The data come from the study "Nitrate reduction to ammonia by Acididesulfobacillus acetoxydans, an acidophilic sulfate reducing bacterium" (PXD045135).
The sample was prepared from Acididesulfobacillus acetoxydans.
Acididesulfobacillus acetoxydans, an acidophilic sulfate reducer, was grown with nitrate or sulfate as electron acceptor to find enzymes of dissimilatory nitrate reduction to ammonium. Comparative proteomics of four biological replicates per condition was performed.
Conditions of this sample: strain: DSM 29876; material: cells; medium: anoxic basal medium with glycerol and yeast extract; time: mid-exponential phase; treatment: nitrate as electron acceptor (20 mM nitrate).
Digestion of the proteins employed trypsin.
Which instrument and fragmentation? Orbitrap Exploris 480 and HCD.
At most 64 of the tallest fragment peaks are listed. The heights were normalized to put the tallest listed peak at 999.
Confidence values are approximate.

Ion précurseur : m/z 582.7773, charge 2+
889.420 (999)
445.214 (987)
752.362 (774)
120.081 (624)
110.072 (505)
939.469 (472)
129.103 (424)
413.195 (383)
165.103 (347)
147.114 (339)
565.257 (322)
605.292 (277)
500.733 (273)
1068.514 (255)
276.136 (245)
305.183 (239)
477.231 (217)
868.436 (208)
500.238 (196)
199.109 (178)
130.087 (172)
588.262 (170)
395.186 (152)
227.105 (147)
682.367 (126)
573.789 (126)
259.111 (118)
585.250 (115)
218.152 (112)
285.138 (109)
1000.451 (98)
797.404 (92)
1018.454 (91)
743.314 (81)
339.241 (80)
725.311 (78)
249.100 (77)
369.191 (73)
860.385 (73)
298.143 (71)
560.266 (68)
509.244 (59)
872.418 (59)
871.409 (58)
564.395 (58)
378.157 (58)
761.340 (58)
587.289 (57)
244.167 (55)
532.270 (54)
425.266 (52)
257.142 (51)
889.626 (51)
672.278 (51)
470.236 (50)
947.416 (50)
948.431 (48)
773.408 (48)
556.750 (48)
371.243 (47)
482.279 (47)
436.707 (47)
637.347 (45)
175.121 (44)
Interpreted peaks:
| m/z | ion |
|---|---|
| 147.114 | y1 +K |
| 218.152 | y2 +A |
| 305.183 | y3 +S |
| 477.231 | y5 +GD |
| 605.292 | y6 +Q |
| 752.362 | y7 +F |
| 889.420 | y8 +H |
| 445.214 | y8++ |
| 509.244 | y9++ +Q |
| 276.136 | b2 +FQ |
| 413.195 | b3 +H |
| 560.266 | b4 +F |
| 860.385 | b7 +QGD |
| 947.416 | b8 +S |
| 1018.454 | b9 +A |
| 129.103 | y1-H2O |
| 130.087 | y1-NH3 |
| 587.289 | y6-H2O |
| 588.262 | y6-NH3 |
| 871.409 | y8-H2O |
| 436.707 | y8-NH3++ |
| 1000.451 | y9-NH3 |
| 500.238 | y9-H2O++ |
| 500.733 | y9-NH3++ |
| 259.111 | b2-NH3 |
| 395.186 | b3-H2O |
| 532.270 | a4 |
| 257.142 | int. HF-CO |
| 285.138 | int. HF |
| 110.072 | H immonium |
| 120.081 | F immonium |
| 872.418 | y8-H2O M+1 |
Peptide matches:
  FQHFQGDSAK, very high, 99%
Chemical formula: C52H73N15O16
Theoretical neutral mass: 1163.5360 Da
Precursor mass error: +3.5 ppm
Share of listed intensity explained: 69%
Bond coverage: 8 of 9
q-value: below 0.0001
From protein: Altronate oxidoreductase (DEACI_0488, A0A8S0VYP0)
Organism: Acididesulfobacillus acetoxydans
Observed mass: 1163.540 Da
Order not fixed by the main ion series: G6-D7